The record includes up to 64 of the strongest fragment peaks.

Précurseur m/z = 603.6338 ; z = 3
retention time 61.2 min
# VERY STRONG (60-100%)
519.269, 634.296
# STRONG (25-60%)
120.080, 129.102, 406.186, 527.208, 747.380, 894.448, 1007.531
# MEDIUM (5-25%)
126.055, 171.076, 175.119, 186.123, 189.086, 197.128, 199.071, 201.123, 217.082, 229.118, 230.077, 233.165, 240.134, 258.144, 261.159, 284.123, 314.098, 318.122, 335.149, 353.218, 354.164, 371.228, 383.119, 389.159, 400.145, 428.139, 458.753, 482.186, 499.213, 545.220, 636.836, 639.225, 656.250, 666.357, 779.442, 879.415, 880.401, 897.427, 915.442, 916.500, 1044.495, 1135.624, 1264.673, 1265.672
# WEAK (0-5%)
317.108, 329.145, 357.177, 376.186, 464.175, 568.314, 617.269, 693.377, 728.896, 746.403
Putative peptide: ESDNVEKLFLDLAC[+57.0215]R
P(correct): 0.99
PTMs: carbamidomethylation on C14; Precursor error: +1.2 ppm; Explained intensity: 77%; Organism: Homo sapiens; Precursor neutral mass: 1807.880 Da; Order taken from the database: E1-S2, D3-V5
Marked peaks: {"120.08": "imm. F", "175.12": "y1", "189.09": "a2", "199.07": "b2-H2O", "201.12": "int VE-CO", "217.08": "b2", "229.12": "int VE", "230.08": "int DN", "233.17": "int LF-CO", "240.13": "int EK-H2O", "258.14": "int EK", "261.16": "int LF", "314.10": "b3-H2O", "317.11": "int SDN", "318.12": "y2-NH3", "329.15": "int DNV", "335.15": "y2", "353.22": "int EKL-H2O", "371.23": "int EKL", "376.19": "int FLD", "389.16": "y3-NH3", "406.19": "y3", "428.14": "b4-H2O", "519.27": "y4", "527.21": "b5-H2O", "545.22": "b5", "568.31": "y9++", "617.27": "y5-NH3", "634.30": "y5", "656.25": "b6-H2O", "747.38": "y6", "894.45": "y7", "897.43": "b8-H2O", "915.44": "b8", "1007.53": "y8", "1044.50": "b9-H2O", "1135.62": "y9", "1264.67": "y10", "1265.67": "y10 13C"}

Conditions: Organism: Homo sapiens. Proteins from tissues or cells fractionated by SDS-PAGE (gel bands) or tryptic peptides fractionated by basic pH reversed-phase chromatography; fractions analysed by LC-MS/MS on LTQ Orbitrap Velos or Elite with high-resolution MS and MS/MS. Sample details: clinical group: histologically normal; time: fetal; material: testis; extract: basic reversed-phase peptide fractionation; method: basic reversed-phase fractionation, LTQ Orbitrap Elite; fraction: 10. The proteins had been digested by trypsin. Fragmentation = HCD.